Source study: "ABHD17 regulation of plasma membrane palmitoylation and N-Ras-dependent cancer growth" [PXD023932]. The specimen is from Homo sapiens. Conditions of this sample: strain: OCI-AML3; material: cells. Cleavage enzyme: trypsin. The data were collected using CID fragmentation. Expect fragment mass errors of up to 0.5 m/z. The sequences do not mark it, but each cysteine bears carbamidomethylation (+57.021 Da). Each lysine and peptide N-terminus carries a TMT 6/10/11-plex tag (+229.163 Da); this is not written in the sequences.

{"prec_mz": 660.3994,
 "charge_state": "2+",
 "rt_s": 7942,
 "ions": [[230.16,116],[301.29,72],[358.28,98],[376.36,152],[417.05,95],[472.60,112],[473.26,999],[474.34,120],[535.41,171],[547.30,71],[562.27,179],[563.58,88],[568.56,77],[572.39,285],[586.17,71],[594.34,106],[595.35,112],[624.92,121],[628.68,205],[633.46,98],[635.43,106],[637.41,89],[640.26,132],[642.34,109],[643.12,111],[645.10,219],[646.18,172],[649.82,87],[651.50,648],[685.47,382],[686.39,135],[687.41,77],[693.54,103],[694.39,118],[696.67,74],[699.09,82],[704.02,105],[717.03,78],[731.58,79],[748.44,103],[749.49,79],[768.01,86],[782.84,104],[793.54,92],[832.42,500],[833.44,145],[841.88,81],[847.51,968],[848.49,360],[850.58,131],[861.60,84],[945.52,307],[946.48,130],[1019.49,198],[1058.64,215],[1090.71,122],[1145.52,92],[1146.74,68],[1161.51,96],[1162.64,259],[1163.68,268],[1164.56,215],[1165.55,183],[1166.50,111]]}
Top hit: AGDVIFLLSR
Confidence: high
Other contenders: -
PTMs: only the fixed ones | Theoretical neutral mass: 1318.7812 Da | Precursor error: +2.3 ppm | Matched intensity: 52% | Backbone bonds with an ion: 9 of 9 | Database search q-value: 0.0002 | Measured neutral mass: 1318.784 Da | Order taken from the database: none
Marked peaks:
473.26	b3
847.51	y7
651.50	precursor-H2O^2
832.42	b6
685.47	b5
848.49	y7 M+1
945.52	b7
572.39	b4
1058.64	b8
1019.49	y9
833.44	b6 M+1
686.39	b5 M+1
946.48	b7 M+1
474.34	b3 M+1
635.43	y5
748.44	y6
358.28	b2
1145.52	b9
301.29	b1